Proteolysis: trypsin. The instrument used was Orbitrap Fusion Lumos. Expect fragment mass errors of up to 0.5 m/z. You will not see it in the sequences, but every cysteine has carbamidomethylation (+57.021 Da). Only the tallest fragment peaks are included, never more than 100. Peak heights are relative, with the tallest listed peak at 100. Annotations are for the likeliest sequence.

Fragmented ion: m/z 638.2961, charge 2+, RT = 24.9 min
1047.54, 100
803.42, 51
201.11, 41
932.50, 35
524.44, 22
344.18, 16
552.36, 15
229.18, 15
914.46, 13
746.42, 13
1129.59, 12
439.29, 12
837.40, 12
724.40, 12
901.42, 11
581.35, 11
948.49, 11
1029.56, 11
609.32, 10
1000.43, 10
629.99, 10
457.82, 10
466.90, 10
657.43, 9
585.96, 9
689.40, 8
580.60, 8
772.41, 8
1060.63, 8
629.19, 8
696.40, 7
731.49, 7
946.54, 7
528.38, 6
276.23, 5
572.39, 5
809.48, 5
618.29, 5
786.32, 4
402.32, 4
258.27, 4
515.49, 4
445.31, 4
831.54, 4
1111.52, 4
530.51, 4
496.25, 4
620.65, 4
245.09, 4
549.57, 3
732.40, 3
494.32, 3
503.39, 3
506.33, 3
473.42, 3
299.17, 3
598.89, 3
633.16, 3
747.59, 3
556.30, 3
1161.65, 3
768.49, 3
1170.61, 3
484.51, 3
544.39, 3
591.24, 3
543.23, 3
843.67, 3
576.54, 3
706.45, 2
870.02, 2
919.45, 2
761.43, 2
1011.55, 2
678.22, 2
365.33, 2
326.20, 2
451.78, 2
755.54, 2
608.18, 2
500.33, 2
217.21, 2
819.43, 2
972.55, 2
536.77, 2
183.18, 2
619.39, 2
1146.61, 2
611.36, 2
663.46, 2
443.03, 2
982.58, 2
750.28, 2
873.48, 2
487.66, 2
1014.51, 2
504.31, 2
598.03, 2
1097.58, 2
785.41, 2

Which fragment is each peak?
ion	m/z
y9	1047.54
y7	803.42
a2	201.11
y8	932.50
y9^2+	524.44
b3	344.18
y4	552.36
b2	229.18
y8-H2O	914.46
y6	746.42
b10	1129.59
y3	439.29
b8	837.40
b7	724.40
y9-H2O	1029.56
b9	1000.43
y8-H2O^2+	457.82
y8^2+	466.90
y5	689.40
y2	276.23
y7^2+	402.32
y2-H2O	258.27
a4	445.31
b10-H2O	1111.52
y6 iso1	747.59
b3-H2O	326.20
b8-H2O	819.43
y7-H2O	785.41

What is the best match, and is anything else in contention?
DLDEGGHLYEK (high)

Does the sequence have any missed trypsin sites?
None present.

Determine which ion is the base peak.
The ion y9 gives the peak at m/z 1047.54; it corresponds to the last 9 residues (DEGGHLYEK), charge 1+.

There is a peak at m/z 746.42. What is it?
Identity of m/z 746.42: y6 - the last 6 residues (GHLYEK), charge 1+.

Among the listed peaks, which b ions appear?
b2, b3, b7, b8, b9 and b10.